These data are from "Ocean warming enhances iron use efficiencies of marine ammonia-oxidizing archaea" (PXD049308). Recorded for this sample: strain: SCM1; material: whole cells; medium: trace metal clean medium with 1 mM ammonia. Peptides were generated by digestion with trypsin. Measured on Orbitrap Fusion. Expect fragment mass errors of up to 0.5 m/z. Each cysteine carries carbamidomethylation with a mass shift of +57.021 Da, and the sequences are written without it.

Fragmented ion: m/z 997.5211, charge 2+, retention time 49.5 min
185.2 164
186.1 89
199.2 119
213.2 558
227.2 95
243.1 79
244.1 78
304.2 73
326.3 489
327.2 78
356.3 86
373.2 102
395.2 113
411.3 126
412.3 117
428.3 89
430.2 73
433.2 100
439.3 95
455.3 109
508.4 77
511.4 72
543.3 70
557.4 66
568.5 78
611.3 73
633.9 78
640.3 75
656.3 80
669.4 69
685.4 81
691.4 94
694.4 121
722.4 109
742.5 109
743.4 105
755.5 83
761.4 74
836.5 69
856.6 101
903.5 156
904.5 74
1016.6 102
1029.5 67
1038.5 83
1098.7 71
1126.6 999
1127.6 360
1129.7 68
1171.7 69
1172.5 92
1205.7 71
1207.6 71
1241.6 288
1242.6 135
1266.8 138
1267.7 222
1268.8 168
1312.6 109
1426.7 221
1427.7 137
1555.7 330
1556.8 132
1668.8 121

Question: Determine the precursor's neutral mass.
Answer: Result 1993.028 Da; calc: (m/z − 1.00728) × 2.

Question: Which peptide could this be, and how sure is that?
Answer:
1) IVLIENADPGYDWLFTK, confident, 99%

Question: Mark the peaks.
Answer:
185.2 a2
213.2 b2
326.3 b3
395.2 y3
411.3 a4
439.3 b4
508.4 y4
568.5 b5
694.4 y5
1029.5 y8
1126.6 y9
1127.6 y9 M+1
1241.6 y10
1242.6 y10 M+1
1312.6 y11
1426.7 y12
1427.7 y12 M+1
1555.7 y13
1556.8 y13 M+1
1668.8 y14

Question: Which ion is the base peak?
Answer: That's y9 at m/z 1126.6, in other words the last 9 residues (PGYDWLFTK), charge 1+.

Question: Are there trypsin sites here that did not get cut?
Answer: None present.

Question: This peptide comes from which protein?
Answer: PEP-utilising enzyme mobile domain-containing protein (Nmar_0660, A9A3C7), residues 720 to 736.